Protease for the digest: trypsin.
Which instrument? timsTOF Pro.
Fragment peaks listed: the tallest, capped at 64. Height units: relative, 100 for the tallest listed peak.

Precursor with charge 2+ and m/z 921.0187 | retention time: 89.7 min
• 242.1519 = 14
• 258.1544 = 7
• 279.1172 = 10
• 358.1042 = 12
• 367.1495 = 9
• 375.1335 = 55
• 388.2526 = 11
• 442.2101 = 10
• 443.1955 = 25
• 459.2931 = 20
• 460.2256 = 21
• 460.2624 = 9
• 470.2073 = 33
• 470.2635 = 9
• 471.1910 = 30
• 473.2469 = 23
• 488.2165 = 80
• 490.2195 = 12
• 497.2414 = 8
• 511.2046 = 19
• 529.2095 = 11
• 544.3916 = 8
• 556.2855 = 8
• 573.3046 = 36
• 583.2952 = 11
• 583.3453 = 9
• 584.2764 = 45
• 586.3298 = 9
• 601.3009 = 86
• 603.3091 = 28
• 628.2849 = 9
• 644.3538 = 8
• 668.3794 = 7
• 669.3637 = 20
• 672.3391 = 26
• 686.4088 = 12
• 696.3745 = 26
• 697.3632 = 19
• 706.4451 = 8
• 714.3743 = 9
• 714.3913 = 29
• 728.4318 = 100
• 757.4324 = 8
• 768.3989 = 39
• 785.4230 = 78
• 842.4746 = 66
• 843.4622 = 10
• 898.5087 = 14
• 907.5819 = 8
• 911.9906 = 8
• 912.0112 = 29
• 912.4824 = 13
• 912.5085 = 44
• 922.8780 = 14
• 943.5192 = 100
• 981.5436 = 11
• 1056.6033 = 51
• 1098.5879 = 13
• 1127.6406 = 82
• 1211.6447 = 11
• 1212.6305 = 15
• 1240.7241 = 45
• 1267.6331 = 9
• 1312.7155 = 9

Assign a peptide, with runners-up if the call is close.
QMDLIIALTNPTAALQK
ID confidence: 0.99

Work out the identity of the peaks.
242.1519 internal LQ | 358.1042 b3-NH3 | 375.1335 b3 | 388.2526 y3 | 459.2931 y4 | 460.2256 a4 | 470.2073 b4-H2O | 471.1910 b4-NH3 | 488.2165 b4 | 573.3046 a5 | 583.2952 b5-H2O | 584.2764 b5-NH3 | 601.3009 b5 | 696.3745 b6-H2O | 697.3632 b6-NH3 | 714.3913 b6 | 728.4318 y7 | 757.4324 a7 | 768.3989 b7-NH3 | 785.4230 b7 | 842.4746 y8 | 898.5087 b8 | 912.0112 parent-H2O^2 | 912.5085 parent-NH3^2 | 943.5192 y9 | 981.5436 b9-H2O | 1056.6033 y10 | 1127.6406 y11 | 1240.7241 y12

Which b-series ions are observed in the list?
b3, b4, b5, b6, b7 and b8.

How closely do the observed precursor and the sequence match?
Expected m/z 921.0137; deviation +5.4 ppm.